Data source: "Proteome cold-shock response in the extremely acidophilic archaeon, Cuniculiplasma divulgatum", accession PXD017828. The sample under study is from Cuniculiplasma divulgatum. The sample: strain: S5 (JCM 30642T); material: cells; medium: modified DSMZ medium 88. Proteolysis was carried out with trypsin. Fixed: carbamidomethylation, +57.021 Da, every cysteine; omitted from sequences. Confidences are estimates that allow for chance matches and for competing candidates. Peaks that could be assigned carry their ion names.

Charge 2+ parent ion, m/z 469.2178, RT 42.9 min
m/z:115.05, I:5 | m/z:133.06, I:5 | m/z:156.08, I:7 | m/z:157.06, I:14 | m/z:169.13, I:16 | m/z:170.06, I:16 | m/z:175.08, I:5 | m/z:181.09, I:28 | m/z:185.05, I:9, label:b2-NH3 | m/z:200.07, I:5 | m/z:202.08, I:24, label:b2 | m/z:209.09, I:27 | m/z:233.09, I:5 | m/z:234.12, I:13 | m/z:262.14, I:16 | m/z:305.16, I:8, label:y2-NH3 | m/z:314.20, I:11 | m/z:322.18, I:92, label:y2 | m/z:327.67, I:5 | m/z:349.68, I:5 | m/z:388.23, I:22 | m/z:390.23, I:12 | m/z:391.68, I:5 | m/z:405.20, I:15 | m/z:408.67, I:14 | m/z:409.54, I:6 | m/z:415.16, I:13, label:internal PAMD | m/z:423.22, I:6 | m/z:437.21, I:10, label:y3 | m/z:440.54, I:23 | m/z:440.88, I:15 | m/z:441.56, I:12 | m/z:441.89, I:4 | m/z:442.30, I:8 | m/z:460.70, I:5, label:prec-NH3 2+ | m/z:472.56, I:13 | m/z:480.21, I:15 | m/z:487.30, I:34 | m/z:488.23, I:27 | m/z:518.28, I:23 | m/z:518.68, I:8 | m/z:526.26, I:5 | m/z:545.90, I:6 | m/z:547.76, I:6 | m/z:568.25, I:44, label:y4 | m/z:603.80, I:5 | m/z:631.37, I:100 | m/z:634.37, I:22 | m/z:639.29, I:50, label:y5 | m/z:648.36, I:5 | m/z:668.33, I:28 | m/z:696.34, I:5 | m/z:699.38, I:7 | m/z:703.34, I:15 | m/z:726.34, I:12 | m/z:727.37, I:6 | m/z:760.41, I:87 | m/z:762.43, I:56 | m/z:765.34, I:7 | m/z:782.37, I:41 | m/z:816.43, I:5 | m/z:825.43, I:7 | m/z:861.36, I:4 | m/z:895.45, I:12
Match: SNPAMDFR
Estimated probability: 90%
Monoisotopic mass: 936.4124 Da
Error: +9.3 ppm
Backbone bonds with an ion: 5 of 7
Precursor neutral mass: 936.421 Da
Order taken from the database: S1-N2, F7-R8